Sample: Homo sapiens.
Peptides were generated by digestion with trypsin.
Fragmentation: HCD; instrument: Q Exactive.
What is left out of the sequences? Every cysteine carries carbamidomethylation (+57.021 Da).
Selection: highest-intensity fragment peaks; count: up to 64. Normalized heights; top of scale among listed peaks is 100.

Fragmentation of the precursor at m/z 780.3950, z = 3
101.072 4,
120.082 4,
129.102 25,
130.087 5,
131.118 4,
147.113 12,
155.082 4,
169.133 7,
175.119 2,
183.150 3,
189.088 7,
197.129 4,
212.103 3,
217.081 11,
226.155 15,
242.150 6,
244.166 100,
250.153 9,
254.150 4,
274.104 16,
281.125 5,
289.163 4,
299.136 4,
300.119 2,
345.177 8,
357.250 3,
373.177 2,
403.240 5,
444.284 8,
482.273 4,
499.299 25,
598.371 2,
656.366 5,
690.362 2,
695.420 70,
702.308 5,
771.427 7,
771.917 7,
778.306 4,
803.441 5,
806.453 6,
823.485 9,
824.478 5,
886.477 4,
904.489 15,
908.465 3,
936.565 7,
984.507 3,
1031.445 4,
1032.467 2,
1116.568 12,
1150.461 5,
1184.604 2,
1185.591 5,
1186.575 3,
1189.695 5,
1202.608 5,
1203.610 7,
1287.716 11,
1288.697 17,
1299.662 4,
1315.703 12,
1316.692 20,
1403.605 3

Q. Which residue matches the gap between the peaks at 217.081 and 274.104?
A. The residue mass of glycine (G) is 57.021, which matches the gap of 57.023.

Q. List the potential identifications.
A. SEGVGTCSEKDPGVLQPVPLGGR
Estimated probability: 0.99

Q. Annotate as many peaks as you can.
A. [(175.119, "y1+"), (289.163, "y3+"), (499.299, "y5+"), (250.153, "y5++"), (598.371, "y6+"), (695.420, "y7+"), (823.485, "y8+"), (936.565, "y9+"), (1189.695, "y12+"), (217.081, "b2+"), (274.104, "b3+"), (373.177, "b4+"), (778.306, "b8+"), (1150.461, "b11+"), (1403.605, "b14+"), (702.308, "b14++"), (482.273, "y5-NH3+"), (806.453, "y8-NH3+"), (1287.716, "y13-NH3+"), (189.088, "a2+"), (345.177, "a4+"), (254.150, "internal PGV"), (101.072, "immonium Q")]